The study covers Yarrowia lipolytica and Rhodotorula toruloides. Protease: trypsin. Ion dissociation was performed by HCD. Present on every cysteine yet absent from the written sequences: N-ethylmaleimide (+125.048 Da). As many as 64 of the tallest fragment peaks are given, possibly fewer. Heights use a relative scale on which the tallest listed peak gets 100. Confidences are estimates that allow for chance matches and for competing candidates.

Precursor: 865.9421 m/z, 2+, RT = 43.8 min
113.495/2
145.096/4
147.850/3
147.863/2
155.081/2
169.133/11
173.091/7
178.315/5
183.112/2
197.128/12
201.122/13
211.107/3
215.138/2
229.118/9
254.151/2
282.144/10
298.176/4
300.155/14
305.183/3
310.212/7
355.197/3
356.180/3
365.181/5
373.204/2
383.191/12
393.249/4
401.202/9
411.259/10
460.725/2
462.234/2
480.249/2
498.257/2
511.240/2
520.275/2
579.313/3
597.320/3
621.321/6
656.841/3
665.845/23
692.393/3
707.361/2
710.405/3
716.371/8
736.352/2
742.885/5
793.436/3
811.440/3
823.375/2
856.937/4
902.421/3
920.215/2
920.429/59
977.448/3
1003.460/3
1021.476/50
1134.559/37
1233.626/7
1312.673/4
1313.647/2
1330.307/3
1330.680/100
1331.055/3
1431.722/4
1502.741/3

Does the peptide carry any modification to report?
The answer is no.

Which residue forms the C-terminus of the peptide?
Lysine (K)

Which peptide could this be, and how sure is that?
1. EVATPVITPSDTSQASK (99%)

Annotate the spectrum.
305.183: y3; 520.275: y5; 621.321: y6; 736.352: y7; 823.375: y8; 920.429: y9; 460.725: y9++; 1021.476: y10; 511.240: y10++; 1134.559: y11; 1233.626: y12; 1330.680: y13; 665.845: y13++; 1431.722: y14; 716.371: y14++; 1502.741: y15; 229.118: b2; 300.155: b3; 401.202: b4; 498.257: b5; 597.320: b6; 710.405: b7; 811.440: b8; 902.421: y9-H2O; 1003.460: y10-H2O; 1312.673: y13-H2O; 1313.647: y13-NH3; 656.841: y13-H2O++; 707.361: y14-H2O++; 742.885: y15-H2O++; 211.107: b2-H2O; 282.144: b3-H2O; 383.191: b4-H2O; 480.249: b5-H2O; 579.313: b6-H2O; 692.393: b7-H2O; 793.436: b8-H2O; 201.122: a2; 373.204: a4; 856.937: prec-H2O++; 145.096: int. AT-CO; 155.081: int. AT-H2O; 169.133: int. PV-CO; 173.091: int. AT; 197.128: int. PV; 215.138: int. IT; 298.176: int. TPV; 310.212: int. PVI; 411.259: int. TPVI